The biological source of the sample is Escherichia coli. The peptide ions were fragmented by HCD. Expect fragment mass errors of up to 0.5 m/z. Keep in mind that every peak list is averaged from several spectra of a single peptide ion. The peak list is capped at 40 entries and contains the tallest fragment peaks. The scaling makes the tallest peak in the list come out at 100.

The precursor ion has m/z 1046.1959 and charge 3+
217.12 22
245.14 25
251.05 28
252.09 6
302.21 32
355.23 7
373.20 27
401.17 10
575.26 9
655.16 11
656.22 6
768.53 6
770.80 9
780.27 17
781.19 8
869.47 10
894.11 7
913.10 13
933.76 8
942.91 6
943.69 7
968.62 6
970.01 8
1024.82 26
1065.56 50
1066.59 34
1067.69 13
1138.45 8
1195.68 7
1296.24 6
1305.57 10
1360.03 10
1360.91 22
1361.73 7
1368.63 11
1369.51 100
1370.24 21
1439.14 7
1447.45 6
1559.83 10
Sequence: MLGVPSYDRPLVQGDTNDLPVTINADHAK
Probability: 0.90
Modifications: none
Calculated monoisotopic mass: 3135.5659 Da
Intensity explained: 43%
Backbone bonds with an ion: 9 of 28
Protein: LPS-assembly protein LptD (lptD, P31554)
Location: 32-60
Species: Escherichia coli
Identified fragments:
217.12 22 a2
245.14 25 b2
251.05 28 ?
252.09 6 ?
302.21 32 b3
355.23 7 y3
373.20 27 a4
401.17 10 b4
575.26 9 ?
655.16 11 y6
656.22 6 y6+i
768.53 6 y7
770.80 9 ?
780.27 17 ?
781.19 8 ?
869.47 10 y8
894.11 7 ?
913.10 13 y25^3
933.76 8 ?
942.91 6 ?
943.69 7 ?
968.62 6 y9
970.01 8 ?
1024.82 26 ?
1065.56 50 y10
1066.59 34 y10+i
1067.69 13 ?
1138.45 8 ?
1195.68 7 ?
1296.24 6 ?
1305.57 10 ?
1360.03 10 ?
1360.91 22 ?
1361.73 7 ?
1368.63 11 y25^2
1369.51 100 ?
1370.24 21 ?
1439.14 7 ?
1447.45 6 ?
1559.83 10 ?